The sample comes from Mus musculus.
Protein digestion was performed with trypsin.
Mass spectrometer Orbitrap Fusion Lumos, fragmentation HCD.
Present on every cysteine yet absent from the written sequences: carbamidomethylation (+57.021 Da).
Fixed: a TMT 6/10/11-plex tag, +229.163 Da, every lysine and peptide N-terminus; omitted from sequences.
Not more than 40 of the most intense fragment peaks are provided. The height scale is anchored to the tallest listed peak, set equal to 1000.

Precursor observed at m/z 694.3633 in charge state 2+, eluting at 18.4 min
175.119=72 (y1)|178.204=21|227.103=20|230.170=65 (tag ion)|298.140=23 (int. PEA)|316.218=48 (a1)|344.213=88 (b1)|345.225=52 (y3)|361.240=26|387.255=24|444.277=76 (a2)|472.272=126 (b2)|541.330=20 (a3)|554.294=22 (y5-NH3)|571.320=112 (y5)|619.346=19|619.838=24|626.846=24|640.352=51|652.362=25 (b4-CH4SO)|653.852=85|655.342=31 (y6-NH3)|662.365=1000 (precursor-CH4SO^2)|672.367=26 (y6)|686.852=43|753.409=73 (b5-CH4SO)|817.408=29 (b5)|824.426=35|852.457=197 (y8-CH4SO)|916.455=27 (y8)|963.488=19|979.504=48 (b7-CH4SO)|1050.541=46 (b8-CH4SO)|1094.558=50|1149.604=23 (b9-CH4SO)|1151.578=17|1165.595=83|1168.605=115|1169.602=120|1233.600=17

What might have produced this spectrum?
NQPM(ox)TPEAVR
ID confidence: near certain

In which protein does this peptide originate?
Peroxisomal multifunctional enzyme type 2 (Hsd17b4, P51660), residues 261 to 270.

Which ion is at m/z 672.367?
What appears at m/z 672.367 is y6, namely the last 6 residues (TPEAVR), charge 1+.

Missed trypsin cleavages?
None present.